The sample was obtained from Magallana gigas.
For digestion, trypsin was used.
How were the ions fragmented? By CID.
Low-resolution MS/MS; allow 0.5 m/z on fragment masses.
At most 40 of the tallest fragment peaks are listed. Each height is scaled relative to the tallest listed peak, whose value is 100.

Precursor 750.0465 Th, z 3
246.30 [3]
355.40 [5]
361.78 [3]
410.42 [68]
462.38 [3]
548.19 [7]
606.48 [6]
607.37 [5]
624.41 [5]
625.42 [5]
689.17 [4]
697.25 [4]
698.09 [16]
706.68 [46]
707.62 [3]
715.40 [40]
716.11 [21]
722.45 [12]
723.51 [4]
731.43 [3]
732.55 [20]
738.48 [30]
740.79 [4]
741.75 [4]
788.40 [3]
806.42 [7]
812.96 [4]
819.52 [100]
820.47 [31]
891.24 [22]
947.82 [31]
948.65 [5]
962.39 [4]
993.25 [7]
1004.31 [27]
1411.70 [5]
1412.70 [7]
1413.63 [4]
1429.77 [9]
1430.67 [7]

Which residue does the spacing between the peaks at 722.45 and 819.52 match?
Spacing 97.07 -> proline (P), residue mass 97.05.

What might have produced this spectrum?
QLIIGVNKMDSTEPPYSEAR
Conf.: secure, 99%

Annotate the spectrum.
- 246.30: y2
- 355.40: b3
- 361.78: y6^2
- 410.42: y7^2
- 462.38: y4
- 606.48: b6-18
- 624.41: b6
- 706.68: b13-18^2
- 715.40: b13^2
- 722.45: y6
- 723.51: y6+i
- 738.48: b7
- 819.52: y7
- 820.47: y7+i
- 891.24: y16^2
- 947.82: y17^2
- 993.25: b18-18^2
- 1004.31: y18^2
- 1429.77: b13
- 1430.67: b13+i

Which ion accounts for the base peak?
Assignment for m/z 819.52: y7, i.e. the last 7 residues (PPYSEAR), charge 1+.

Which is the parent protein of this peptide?
Elongation factor 1-alpha (EF1-alpha, Q75W48), residues 147 to 166 (other genes whose proteins hold it: 7).